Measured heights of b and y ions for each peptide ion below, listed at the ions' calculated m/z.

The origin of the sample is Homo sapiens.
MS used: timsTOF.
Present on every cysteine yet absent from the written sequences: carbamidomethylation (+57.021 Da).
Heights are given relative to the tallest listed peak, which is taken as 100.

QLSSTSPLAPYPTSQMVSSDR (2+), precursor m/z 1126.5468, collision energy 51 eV
242.15 | 58 (b2)
329.18 | 100 (b3)
416.21 | 74 (b4)
464.21 | 78 (y4)
563.28 | 41 (y5)
604.29 | 51 (b6)
694.32 | 47 (y6)
885.47 | 25 (b9)
909.41 | 75 (y8)
982.52 | 59 (b10)
1107.51 | 59 (y10)
1367.63 | 34 (y12)
1648.80 | 61 (y15)

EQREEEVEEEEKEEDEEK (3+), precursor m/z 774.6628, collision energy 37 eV
276.16 | 76 (y2)
405.20 | 100 (y3)
518.23 | 22 (y8++)
582.75 | 73 (y9++)
647.27 | 79 (y10++)
649.27 | 85 (y5)
711.79 | 58 (y11++)
761.33 | 88 (y12++)
772.84 | 88 (b12++)
778.31 | 45 (y6)
801.34 | 64 (b6)
906.41 | 65 (y7)
1029.45 | 23 (b8)
1032.94 | 72 (y16++)
1164.49 | 42 (y9)
1287.53 | 68 (b10)

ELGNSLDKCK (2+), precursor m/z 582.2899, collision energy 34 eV
307.14 | 44 (y2)
435.24 | 48 (y3)
550.27 | 51 (y4)
663.35 | 56 (y5)
750.38 | 45 (y6)
864.42 | 11 (y7)
921.45 | 100 (y8)

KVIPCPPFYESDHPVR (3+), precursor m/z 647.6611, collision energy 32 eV
299.67 | 33 (b5++)
341.25 | 22 (b3)
348.20 | 56 (b6++)
371.24 | 19 (y3)
438.31 | 24 (b4)
501.74 | 61 (y8++)
508.30 | 76 (y4)
575.27 | 21 (y9++)
598.34 | 11 (b5)
623.33 | 20 (y5)
623.80 | 43 (y10++)
672.32 | 100 (y11++)
710.36 | 36 (y6)
752.34 | 36 (y12++)
785.87 | 25 (b13++)
800.86 | 20 (y13++)
839.40 | 16 (y7)
857.41 | 15 (y14++)
939.51 | 47 (b8)
1149.53 | 4 (y9)
1343.64 | 13 (y11)

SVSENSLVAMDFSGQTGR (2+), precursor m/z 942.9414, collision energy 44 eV
605.30 | 29 (y6)
717.34 | 42 (b7)
816.41 | 54 (b8)
867.40 | 100 (y8)
887.45 | 46 (b9)
998.44 | 19 (y9)
1018.49 | 45 (b10)
1069.47 | 20 (y10)
1168.54 | 58 (y11)
1281.63 | 64 (y12)
1368.66 | 55 (y13)

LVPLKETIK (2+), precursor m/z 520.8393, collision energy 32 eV
260.20 | 5 (y2)
361.24 | 14 (y3)
490.29 | 17 (y4)
618.38 | 33 (y5)
680.43 | 1 (b6)
731.47 | 30 (y6)
781.48 | 1 (b7)
828.52 | 100 (y7)
927.59 | 3 (y8)

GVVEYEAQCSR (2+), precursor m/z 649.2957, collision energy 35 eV
385.21 | 79 (b4)
422.18 | 22 (y3)
548.27 | 44 (b5)
550.24 | 60 (y4)
621.28 | 79 (y5)
677.31 | 40 (b6)
750.32 | 100 (y6)
913.38 | 54 (y7)
1042.43 | 70 (y8)

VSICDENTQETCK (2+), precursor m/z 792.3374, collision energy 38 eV
307.14 | 32 (y2)
408.19 | 36 (y3)
460.22 | 41 (b4)
537.23 | 33 (y4)
665.29 | 30 (y5)
704.29 | 36 (b6)
766.34 | 25 (y6)
880.38 | 33 (y7)
919.38 | 17 (b8)
1009.43 | 100 (y8)
1124.45 | 5 (y9)
1284.48 | 36 (y10)
1397.57 | 22 (y11)
1484.60 | 21 (y12)

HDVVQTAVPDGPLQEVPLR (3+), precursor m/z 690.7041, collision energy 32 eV
352.16 | 25 (b3)
385.26 | 19 (y3)
451.23 | 26 (b4)
476.28 | 38 (y8++)
484.32 | 28 (y4)
579.29 | 35 (b5)
610.84 | 100 (y11++)
613.37 | 23 (y5)
660.37 | 37 (y12++)
680.34 | 31 (b6)
741.43 | 20 (y6)
751.37 | 50 (b7)
850.44 | 46 (b8)
854.51 | 39 (y7)
951.56 | 23 (y8)
1008.58 | 23 (y9)
1062.52 | 19 (b10)
1216.60 | 19 (b12)
1220.66 | 33 (y11)
1319.73 | 16 (y12)